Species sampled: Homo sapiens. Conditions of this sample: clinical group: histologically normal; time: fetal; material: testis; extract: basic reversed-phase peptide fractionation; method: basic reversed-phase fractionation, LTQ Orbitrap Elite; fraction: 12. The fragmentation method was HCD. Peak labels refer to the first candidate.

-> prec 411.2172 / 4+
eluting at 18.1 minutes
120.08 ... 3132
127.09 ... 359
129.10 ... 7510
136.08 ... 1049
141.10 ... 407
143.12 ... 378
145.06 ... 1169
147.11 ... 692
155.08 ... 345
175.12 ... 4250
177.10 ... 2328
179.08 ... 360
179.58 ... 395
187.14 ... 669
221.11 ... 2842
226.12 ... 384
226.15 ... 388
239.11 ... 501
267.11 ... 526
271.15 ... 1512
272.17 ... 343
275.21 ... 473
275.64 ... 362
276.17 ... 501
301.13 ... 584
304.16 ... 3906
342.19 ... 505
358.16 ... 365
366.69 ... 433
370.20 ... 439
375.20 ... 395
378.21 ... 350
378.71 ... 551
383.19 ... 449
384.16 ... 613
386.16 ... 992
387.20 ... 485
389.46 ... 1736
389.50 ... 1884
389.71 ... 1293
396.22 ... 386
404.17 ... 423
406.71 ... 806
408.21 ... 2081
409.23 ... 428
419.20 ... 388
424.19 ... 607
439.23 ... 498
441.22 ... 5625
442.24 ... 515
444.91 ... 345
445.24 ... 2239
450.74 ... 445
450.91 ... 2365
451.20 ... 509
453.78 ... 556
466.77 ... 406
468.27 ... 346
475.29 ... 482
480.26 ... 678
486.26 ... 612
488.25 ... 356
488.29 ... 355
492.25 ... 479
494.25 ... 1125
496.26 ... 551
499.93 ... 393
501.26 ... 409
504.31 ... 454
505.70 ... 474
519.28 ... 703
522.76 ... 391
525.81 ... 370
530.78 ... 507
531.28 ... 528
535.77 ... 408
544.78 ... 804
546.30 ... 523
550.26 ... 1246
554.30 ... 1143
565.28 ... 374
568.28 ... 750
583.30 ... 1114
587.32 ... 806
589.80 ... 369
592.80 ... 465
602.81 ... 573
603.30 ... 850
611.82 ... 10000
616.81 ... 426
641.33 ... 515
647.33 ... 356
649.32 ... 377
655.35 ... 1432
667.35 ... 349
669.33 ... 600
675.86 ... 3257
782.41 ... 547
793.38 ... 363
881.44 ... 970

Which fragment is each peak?
175.12 y1 | 304.16 y2 | 441.22 y3 | 221.11 y3^2+ | 554.30 y4 | 655.35 y5 | 881.44 y7 | 519.28 y8^2+ | 583.30 y9^2+ | 611.82 y10^2+ | 408.21 y10^3+ | 675.86 y11^2+ | 450.91 y11^3+ | 499.93 y12^3+ | 375.20 y12^4+ | 389.46 y13^4+ | 145.06 b2 | 494.25 b9^2+ | 544.78 b10^2+ | 424.19 y3-17 | 602.81 y10-18^2+ | 603.30 y10-17^2+ | 667.35 y11-17^2+ | 535.77 b10-18^2+ | 592.80 b11-17^2+ | 406.71 prec-18^4+ | 239.11 internal-HE-28 | 267.11 internal-HE | 276.17 internal-FK | 342.19 internal-GQR | 120.08 imm(F) | 389.71 y13^4+ 13C

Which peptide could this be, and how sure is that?
SGFKGQRPETLHER (firm)